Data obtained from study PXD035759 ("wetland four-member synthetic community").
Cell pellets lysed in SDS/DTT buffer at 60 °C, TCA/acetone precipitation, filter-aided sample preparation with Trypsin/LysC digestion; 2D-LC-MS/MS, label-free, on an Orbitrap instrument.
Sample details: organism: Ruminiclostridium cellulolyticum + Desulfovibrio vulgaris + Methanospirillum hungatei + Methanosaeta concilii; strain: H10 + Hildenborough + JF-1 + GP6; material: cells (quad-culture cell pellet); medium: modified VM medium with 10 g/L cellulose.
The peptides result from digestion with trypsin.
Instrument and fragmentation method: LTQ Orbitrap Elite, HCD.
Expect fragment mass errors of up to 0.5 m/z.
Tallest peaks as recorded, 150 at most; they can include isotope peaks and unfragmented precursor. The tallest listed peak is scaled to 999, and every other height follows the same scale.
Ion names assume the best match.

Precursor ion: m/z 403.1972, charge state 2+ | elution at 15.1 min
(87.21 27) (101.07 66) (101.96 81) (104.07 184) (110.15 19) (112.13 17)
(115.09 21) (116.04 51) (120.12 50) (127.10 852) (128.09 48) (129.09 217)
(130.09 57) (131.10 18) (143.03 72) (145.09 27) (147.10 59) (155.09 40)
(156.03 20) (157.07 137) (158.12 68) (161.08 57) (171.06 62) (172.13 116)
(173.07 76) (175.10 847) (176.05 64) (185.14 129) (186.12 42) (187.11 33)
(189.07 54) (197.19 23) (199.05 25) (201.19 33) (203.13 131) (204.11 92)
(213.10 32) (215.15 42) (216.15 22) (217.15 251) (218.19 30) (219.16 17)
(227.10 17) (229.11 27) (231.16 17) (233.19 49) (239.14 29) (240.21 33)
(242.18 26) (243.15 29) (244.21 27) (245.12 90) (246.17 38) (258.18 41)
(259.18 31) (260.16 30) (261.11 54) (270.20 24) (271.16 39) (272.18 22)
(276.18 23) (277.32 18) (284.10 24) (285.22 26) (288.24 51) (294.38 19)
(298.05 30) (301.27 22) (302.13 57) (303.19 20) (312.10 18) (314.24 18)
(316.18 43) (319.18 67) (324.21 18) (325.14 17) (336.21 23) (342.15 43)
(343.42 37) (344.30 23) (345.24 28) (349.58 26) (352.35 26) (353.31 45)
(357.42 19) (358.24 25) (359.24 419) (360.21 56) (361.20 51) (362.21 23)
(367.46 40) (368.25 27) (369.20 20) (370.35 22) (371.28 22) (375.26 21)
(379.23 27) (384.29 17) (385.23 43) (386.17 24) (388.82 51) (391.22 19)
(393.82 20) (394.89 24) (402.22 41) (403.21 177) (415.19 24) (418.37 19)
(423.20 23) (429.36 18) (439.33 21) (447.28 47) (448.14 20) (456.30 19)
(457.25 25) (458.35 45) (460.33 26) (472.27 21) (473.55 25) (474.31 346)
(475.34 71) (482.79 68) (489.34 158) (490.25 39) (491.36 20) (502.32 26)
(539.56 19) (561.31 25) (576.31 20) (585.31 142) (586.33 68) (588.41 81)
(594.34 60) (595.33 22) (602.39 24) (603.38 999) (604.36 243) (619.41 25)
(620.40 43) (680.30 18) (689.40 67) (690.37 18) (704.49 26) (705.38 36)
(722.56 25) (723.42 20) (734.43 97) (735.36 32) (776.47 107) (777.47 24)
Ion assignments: 288.24 = y2; 359.24 = y3; 474.31 = y4; 603.38 = y5; 734.43 = y6; 203.13 = b2; 447.28 = b4; 157.07 = y1-H2O; 585.31 = y5-H2O; 185.14 = b2-H2O; 175.10 = a2 or y1; 104.07 = immonium M; 360.21 = y3 isotope; 475.34 = y4 isotope; 604.36 = y5 isotope; 735.36 = y6 isotope
Matches: {"AMEDALR": "99%"}
Modifications: none | Molecular formula: C32H56N10O12S | Share of listed intensity explained: 39% | Backbone bonds with an ion: 5 of 6 | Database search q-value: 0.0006 | Measured neutral mass: 804.380 Da | Residues the ladder does not order: L6-R7